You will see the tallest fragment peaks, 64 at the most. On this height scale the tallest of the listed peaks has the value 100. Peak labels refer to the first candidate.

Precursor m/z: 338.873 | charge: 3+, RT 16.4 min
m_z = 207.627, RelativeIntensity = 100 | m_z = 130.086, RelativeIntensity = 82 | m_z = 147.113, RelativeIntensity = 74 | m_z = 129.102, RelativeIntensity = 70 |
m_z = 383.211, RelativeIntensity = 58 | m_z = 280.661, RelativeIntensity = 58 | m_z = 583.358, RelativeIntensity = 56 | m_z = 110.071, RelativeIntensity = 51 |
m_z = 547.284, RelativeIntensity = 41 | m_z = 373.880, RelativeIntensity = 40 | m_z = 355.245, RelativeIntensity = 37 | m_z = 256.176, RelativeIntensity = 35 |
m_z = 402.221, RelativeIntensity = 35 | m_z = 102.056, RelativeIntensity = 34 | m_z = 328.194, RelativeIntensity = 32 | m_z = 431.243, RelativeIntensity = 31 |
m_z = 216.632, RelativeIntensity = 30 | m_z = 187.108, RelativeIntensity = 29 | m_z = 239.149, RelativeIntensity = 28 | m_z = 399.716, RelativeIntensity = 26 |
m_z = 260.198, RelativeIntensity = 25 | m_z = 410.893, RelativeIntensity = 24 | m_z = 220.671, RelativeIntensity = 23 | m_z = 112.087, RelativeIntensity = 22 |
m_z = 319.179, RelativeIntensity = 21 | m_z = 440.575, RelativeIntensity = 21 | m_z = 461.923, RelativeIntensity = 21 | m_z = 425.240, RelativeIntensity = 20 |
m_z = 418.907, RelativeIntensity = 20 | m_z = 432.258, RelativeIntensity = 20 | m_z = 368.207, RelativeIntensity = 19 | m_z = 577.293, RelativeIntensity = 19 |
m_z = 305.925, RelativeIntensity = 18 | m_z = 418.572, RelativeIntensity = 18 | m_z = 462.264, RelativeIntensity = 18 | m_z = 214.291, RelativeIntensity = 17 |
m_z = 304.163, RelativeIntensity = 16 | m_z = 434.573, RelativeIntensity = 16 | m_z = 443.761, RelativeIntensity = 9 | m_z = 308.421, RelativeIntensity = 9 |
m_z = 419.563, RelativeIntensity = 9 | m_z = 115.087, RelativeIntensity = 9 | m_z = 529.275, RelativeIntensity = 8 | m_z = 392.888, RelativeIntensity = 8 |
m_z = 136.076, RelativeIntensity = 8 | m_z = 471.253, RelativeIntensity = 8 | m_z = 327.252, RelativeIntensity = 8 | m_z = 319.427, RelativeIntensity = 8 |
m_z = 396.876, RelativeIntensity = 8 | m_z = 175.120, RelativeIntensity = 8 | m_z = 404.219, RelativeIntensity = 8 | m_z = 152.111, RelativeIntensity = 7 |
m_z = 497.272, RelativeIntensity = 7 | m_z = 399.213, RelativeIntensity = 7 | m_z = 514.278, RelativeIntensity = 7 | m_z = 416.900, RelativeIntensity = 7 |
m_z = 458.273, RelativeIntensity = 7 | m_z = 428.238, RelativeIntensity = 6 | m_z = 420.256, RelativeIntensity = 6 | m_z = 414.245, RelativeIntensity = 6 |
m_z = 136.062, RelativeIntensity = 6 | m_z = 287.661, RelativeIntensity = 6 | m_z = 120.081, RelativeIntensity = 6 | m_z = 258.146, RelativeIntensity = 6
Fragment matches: y(1) (147.11) | y(2)++ (152.11) | y(3) (432.26) | y(3)++ (216.63) | y(4) (547.28) | y(7)++ (458.27) | b(2) (256.18) | b(3) (355.25) | b(5) (583.36) | y(1)-H2O (129.10) | y(1)-NH3 (130.09) | y(3)-H2O (414.25) | y(3)-H2O++ (207.63) | y(4)-H2O (529.28) | b(2)-NH3 (239.15) | b(2)-NH3++ (120.08) | a(3) (327.25) | imm. E (102.06) | imm. R-NH3 (112.09)
Sequence: VRVLDERK
Chance of being right: 99%
Also possible: nothing close
Modified residues: none | Calculated mass: 1013.5982 Da | Bonds covered: 7 of 7 | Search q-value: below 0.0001 | From protein: Mammalian ependymin-related protein 1 (Epdr1, Q99M71) | Measured neutral mass: 1013.597 Da

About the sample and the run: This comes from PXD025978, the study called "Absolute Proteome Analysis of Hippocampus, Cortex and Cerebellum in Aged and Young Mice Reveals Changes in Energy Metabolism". This one is from Mus musculus. The sample: strain: C57BL/10J; extract: SDS lysate, MED FASP LysC and trypsin digest. Digestion of the proteins employed trypsin. Mass spectrometer: Q Exactive HF. Fragmentation method: HCD.